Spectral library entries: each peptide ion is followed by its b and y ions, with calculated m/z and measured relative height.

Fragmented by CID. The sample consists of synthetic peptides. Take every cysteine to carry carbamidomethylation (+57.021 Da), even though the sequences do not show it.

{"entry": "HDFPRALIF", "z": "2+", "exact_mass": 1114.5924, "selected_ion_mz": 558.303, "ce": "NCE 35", "peaks": [[166.086, 96, "y1"], [249.111, 30, "b4²⁺"], [253.093, 384, "b2"], [279.170, 68, "y2"], [310.200, 8, "y5²⁺"], [327.161, 12, "b5²⁺"], [362.680, 29, "b6²⁺"], [392.254, 60, "y3"], [400.162, 75, "b3"], [419.222, 328, "b7²⁺"], [432.261, 35, "y7²⁺"], [463.292, 43, "y4"], [475.764, 1000, "b8²⁺"], [497.214, 29, "b4"], [619.393, 15, "y5"], [653.315, 29, "b5"], [716.445, 293, "y6"], [724.353, 30, "b6"], [837.437, 123, "b7"], [863.514, 481, "y7"], [950.521, 203, "b8"], [978.541, 225, "y8"]]}

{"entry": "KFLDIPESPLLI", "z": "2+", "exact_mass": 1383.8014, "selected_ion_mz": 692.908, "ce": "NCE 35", "peaks": [[245.186, 37, "y2"], [276.171, 2, "b2"], [358.270, 1, "y3"], [389.255, 15, "b3"], [455.323, 71, "y4"], [465.750, 2, "b8²⁺"], [504.282, 41, "b4"], [514.277, 11, "b9²⁺"], [542.355, 34, "y5"], [570.819, 133, "b10²⁺"], [617.366, 1000, "b5"], [627.361, 527, "b11²⁺"], [671.397, 7, "y6"], [714.419, 5, "b6"], [768.450, 778, "y7"], [843.461, 39, "b7"], [881.534, 24, "y8"], [930.493, 84, "b8"], [996.561, 14, "y9"], [1027.546, 6, "b9"], [1109.645, 4, "y10"], [1140.630, 113, "b10"], [1253.714, 20, "b11"], [1256.714, 1, "y11"]]}

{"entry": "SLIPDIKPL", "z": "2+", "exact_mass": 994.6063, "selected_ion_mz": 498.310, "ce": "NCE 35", "peaks": [[201.123, 200, "b2"], [229.155, 53, "y2"], [235.670, 1, "y4²⁺"], [293.184, 6, "y5²⁺"], [314.207, 378, "b3"], [341.710, 172, "y6²⁺"], [357.250, 24, "y3"], [384.237, 13, "b7²⁺"], [398.252, 227, "y7²⁺"], [411.260, 10, "b4"], [432.763, 565, "b8²⁺"], [470.334, 257, "y4"], [526.287, 8, "b5"], [585.361, 12, "y5"], [639.371, 28, "b6"], [682.413, 1000, "y6"], [767.466, 24, "b7"], [795.497, 49, "y7"], [864.519, 84, "b8"], [908.582, 1, "y8"]]}

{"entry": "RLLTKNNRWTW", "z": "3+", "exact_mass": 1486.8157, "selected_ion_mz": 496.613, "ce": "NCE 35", "peaks": [[192.142, 7, "b3²⁺"], [205.097, 381, "y1"], [270.192, 42, "b2"], [306.145, 160, "y2"], [306.713, 37, "b5²⁺"], [363.735, 125, "b6²⁺"], [383.277, 154, "b3"], [420.756, 62, "b7²⁺"], [438.709, 69, "y6²⁺"], [484.324, 777, "b4"], [492.224, 7, "y3"], [498.807, 26, "b8²⁺"], [502.757, 43, "y7²⁺"], [553.281, 35, "y8²⁺"], [591.846, 193, "b9²⁺"], [609.823, 28, "y9²⁺"], [612.419, 394, "b5"], [642.370, 1000, "b10²⁺"], [648.325, 74, "y4"], [666.365, 68, "y10²⁺"], [726.462, 16, "b6"], [762.368, 234, "y5"], [840.505, 6, "b7"], [876.411, 222, "y6"], [996.606, 1, "b8"], [1004.506, 5, "y7"], [1105.554, 2, "y8"], [1218.638, 1, "y9"]]}

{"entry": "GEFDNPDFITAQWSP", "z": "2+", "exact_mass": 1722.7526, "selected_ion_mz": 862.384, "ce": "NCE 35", "peaks": [[334.140, 71, "b3"], [389.182, 94, "y3"], [449.167, 52, "b4"], [517.241, 186, "y4"], [563.210, 326, "b5"], [588.278, 142, "y5"], [660.262, 12, "b6"], [689.325, 833, "y6"], [775.289, 163, "b7"], [802.409, 285, "y7"], [922.358, 324, "b8"], [949.478, 100, "y8"], [1035.442, 1000, "b9"], [1136.490, 118, "b10"], [1161.557, 495, "y10"], [1207.527, 210, "b11"], [1275.600, 58, "y11"], [1335.585, 169, "b12"], [1390.627, 14, "y12"], [1521.664, 264, "b13"], [1608.697, 341, "b14"]]}

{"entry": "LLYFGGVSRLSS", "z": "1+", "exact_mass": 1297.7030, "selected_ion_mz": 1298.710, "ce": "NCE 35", "peaks": [[390.239, 9, "b3"], [462.267, 38, "y4"], [537.307, 27, "b4"], [549.299, 80, "y5"], [594.329, 16, "b5"], [648.367, 46, "y6"], [651.350, 66, "b6"], [705.389, 174, "y7"], [750.419, 202, "b7"], [762.410, 90, "y8"], [837.451, 47, "b8"], [909.479, 141, "y9"], [993.552, 1000, "b9"], [1072.542, 235, "y10"], [1106.636, 244, "b10"], [1185.626, 59, "y11"], [1193.668, 927, "b11"]]}

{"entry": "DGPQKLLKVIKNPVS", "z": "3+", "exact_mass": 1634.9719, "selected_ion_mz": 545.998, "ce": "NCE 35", "peaks": [[173.056, 13, "b2"], [205.118, 8, "y2"], [270.108, 19, "b3"], [302.171, 96, "y3"], [320.177, 31, "b6²⁺"], [329.200, 13, "y6²⁺"], [376.719, 108, "b7²⁺"], [378.734, 84, "y7²⁺"], [398.167, 44, "b4"], [416.214, 77, "y4"], [440.766, 327, "b8²⁺"], [442.782, 149, "y8²⁺"], [490.300, 1000, "b9²⁺"], [499.324, 112, "y9²⁺"], [546.842, 3, "b10²⁺"], [610.890, 132, "b11²⁺"], [619.913, 63, "y11²⁺"], [639.346, 130, "b6"], [657.393, 376, "y6"], [667.911, 166, "b12²⁺"], [683.943, 50, "y12²⁺"], [716.438, 133, "b13²⁺"], [732.469, 114, "y13²⁺"], [752.430, 477, "b7"], [756.461, 366, "y7"], [765.972, 526, "b14²⁺"], [880.525, 100, "b8"], [884.556, 93, "y8"], [979.594, 4, "b9"], [997.640, 2, "y9"], [1092.678, 5, "b10"], [1110.724, 4, "y10"], [1220.772, 1, "b11"]]}

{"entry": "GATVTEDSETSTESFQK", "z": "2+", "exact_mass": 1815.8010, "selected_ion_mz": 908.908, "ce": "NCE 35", "peaks": [[275.171, 40, "y2"], [329.182, 60, "b4"], [422.240, 238, "y3"], [430.230, 72, "b5"], [464.225, 8, "y8²⁺"], [509.272, 874, "y4"], [559.272, 89, "b6"], [572.262, 6, "y10²⁺"], [638.314, 428, "y5"], [674.299, 144, "b7"], [739.362, 462, "y6"], [744.820, 72, "y13²⁺"], [761.331, 146, "b8"], [794.355, 202, "y14²⁺"], [826.394, 856, "y7"], [844.878, 210, "y15²⁺"], [880.397, 11, "y16²⁺"], [890.374, 791, "b9"], [927.442, 1000, "y8"], [991.421, 290, "b10"], [1056.484, 343, "y9"], [1078.453, 126, "b11"], [1143.516, 568, "y10"], [1179.501, 102, "b12"], [1258.543, 764, "y11"], [1308.544, 339, "b13"], [1387.586, 380, "y12"], [1395.576, 151, "b14"], [1488.634, 659, "y13"], [1542.644, 116, "b15"], [1587.702, 25, "y14"], [1670.703, 161, "b16"], [1688.750, 2, "y15"]]}

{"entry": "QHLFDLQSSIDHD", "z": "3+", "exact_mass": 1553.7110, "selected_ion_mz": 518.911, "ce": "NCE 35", "peaks": [[250.111, 4, "y4²⁺"], [263.642, 5, "b4²⁺"], [266.125, 6, "b2"], [271.104, 29, "y2"], [293.627, 21, "y5²⁺"], [321.156, 11, "b5²⁺"], [337.143, 214, "y6²⁺"], [377.698, 229, "b6²⁺"], [379.209, 19, "b3"], [386.131, 301, "y3"], [401.172, 182, "y7²⁺"], [441.727, 894, "b7²⁺"], [457.714, 46, "y8²⁺"], [485.243, 376, "b8²⁺"], [499.215, 277, "y4"], [526.277, 22, "b4"], [528.759, 62, "b9²⁺"], [585.301, 149, "b10²⁺"], [586.247, 329, "y5"], [641.304, 89, "b5"], [645.304, 18, "y11²⁺"], [673.279, 1000, "y6"], [711.344, 74, "b12²⁺"], [754.388, 153, "b6"], [801.337, 90, "y7"], [882.447, 106, "b7"], [969.479, 9, "b8"], [1056.511, 2, "b9"]]}

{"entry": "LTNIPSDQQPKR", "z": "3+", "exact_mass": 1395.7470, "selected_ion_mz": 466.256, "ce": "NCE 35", "peaks": [[152.111, 11, "y2²⁺"], [175.119, 10, "y1"], [215.139, 100, "b2"], [264.666, 1, "y4²⁺"], [303.214, 1, "y2"], [329.182, 129, "b3"], [386.209, 9, "y6²⁺"], [400.267, 15, "y3"], [429.725, 23, "y7²⁺"], [442.266, 301, "b4"], [478.251, 1000, "y8²⁺"], [528.325, 6, "y4"], [534.793, 82, "y9²⁺"], [539.319, 7, "b5"], [591.815, 833, "y10²⁺"], [611.825, 2, "b11²⁺"], [626.351, 4, "b6"], [642.339, 106, "y11²⁺"], [656.384, 16, "y5"], [741.378, 7, "b7"], [771.411, 3, "y6"], [858.443, 4, "y7"], [869.436, 1, "b8"], [955.496, 14, "y8"], [997.495, 1, "b9"]]}

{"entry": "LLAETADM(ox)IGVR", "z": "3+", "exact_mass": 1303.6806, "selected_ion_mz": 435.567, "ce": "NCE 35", "peaks": [[166.108, 4, "y3²⁺"], [175.119, 79, "y1"], [222.650, 75, "y4²⁺"], [227.175, 188, "b2"], [274.187, 67, "y2"], [296.168, 138, "y5²⁺"], [298.213, 22, "b3"], [331.209, 1000, "y3"], [353.681, 135, "y6²⁺"], [389.200, 20, "y7²⁺"], [427.255, 120, "b4"], [444.293, 434, "y4"], [504.245, 44, "y9²⁺"], [528.303, 12, "b5"], [539.763, 80, "y10²⁺"], [591.328, 31, "y5"], [596.306, 19, "y11²⁺"], [599.340, 19, "b6"], [706.355, 21, "y6"], [714.367, 9, "b7"], [777.392, 1, "y7"], [861.402, 20, "b8"], [878.440, 1, "y8"], [1031.508, 1, "b10"], [1078.520, 1, "y10"]]}

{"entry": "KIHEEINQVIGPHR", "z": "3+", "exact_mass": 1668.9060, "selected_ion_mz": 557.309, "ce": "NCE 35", "peaks": [[156.593, 1, "y2²⁺"], [175.119, 36, "y1"], [190.126, 1, "b3²⁺"], [205.119, 15, "y3²⁺"], [233.630, 44, "y4²⁺"], [242.186, 19, "b2"], [254.648, 1, "b4²⁺"], [290.172, 93, "y5²⁺"], [312.178, 17, "y2"], [319.169, 3, "b5²⁺"], [339.706, 26, "y6²⁺"], [375.711, 10, "b6²⁺"], [379.245, 30, "b3"], [403.735, 12, "y7²⁺"], [409.231, 217, "y3"], [432.732, 50, "b7²⁺"], [460.757, 42, "y8²⁺"], [466.252, 618, "y4"], [496.762, 551, "b8²⁺"], [508.288, 25, "b4"], [517.299, 36, "y9²⁺"], [546.296, 1000, "b9²⁺"], [579.336, 963, "y5"], [581.820, 77, "y10²⁺"], [602.838, 330, "b10²⁺"], [631.349, 163, "b11²⁺"], [637.330, 43, "b5"], [646.341, 41, "y11²⁺"], [678.405, 184, "y6"], [714.871, 184, "y12²⁺"], [748.404, 91, "b13²⁺"], [750.414, 51, "b6"], [771.413, 131, "y13²⁺"], [806.463, 31, "y7"], [864.457, 45, "b7"], [920.506, 10, "y8"], [992.516, 51, "b8"], [1033.590, 1, "y9"], [1091.584, 55, "b9"], [1162.633, 1, "y10"], [1204.668, 17, "b10"], [1261.690, 3, "b11"], [1291.675, 1, "y11"]]}